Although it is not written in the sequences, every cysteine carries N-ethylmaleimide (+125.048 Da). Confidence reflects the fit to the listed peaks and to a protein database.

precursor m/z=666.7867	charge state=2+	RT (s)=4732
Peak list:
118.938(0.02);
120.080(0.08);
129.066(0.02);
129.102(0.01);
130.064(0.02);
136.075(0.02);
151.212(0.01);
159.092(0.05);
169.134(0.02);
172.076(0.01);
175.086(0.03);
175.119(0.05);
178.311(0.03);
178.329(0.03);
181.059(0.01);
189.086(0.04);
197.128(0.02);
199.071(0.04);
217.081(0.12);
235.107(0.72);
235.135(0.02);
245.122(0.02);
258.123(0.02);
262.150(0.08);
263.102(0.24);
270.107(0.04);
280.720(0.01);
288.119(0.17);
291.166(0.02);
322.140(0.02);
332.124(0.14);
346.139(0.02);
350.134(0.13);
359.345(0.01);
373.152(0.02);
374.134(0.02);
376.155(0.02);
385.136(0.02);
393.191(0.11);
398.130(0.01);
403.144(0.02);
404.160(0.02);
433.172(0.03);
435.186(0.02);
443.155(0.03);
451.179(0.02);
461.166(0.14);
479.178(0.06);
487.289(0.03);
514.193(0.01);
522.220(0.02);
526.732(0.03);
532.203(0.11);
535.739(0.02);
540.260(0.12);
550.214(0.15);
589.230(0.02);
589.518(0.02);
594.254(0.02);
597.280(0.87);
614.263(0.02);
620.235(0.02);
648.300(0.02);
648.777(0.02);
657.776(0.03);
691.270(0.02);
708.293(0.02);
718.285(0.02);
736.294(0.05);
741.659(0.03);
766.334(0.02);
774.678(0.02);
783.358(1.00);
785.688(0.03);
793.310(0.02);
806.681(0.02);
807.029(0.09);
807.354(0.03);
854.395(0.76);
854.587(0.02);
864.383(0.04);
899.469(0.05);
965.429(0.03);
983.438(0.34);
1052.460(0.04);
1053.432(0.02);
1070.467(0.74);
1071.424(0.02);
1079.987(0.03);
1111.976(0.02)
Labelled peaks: {"175.119": "y1 +R", "262.150": "y2 +S", "393.191": "y3 +M", "540.260": "y4 +F", "597.280": "y5 +G", "783.358": "y6 +W", "854.395": "y7 +A", "983.438": "y8 +E", "1070.467": "y9 +S", "535.739": "y9²⁺", "263.102": "b2 +DF", "350.134": "b3 +S", "479.178": "b4 +E", "550.214": "b5 +A", "736.294": "b6 +W", "793.310": "b7 +G", "1071.424": "b9 +FM", "245.122": "y2-NH3", "766.334": "y6-NH3", "965.429": "y8-H2O", "1052.460": "y9-H2O", "526.732": "y9-H2O²⁺", "332.124": "b3-H2O", "461.166": "b4-H2O", "532.203": "b5-H2O", "718.285": "b6-H2O", "235.107": "a2", "322.140": "a3", "451.179": "a4", "522.220": "a5", "708.293": "a6", "657.776": "p-H2O²⁺", "189.086": "int SE-CO", "199.071": "int SE-H2O", "217.081": "int SE", "258.123": "int AW", "270.107": "int SEA-H2O", "288.119": "int SEA", "435.186": "int FSEA", "120.080": "immonium F", "159.092": "immonium W"}
Best hit: DFSEAWGFMSR
Match probability: 0.99
Other contenders: none found
Mods: none
Elemental formula: C60H81N15O18S
Calculated mass: 1331.5605 Da
Error: -1.2 ppm
Share of listed intensity explained: 86%

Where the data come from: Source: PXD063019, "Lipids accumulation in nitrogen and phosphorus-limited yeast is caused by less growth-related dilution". Species listed for the study: Yarrowia lipolytica and Rhodotorula toruloides. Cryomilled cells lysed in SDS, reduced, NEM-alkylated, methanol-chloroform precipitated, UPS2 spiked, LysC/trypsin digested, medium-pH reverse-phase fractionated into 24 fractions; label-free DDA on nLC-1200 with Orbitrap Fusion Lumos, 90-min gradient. Sample conditions: strain: IFO0880; material: cells; method: label-free data-dependent acquisition, Orbitrap Fusion Lumos. Enzymatic digestion was performed using trypsin. MS2 fragmentation method: HCD.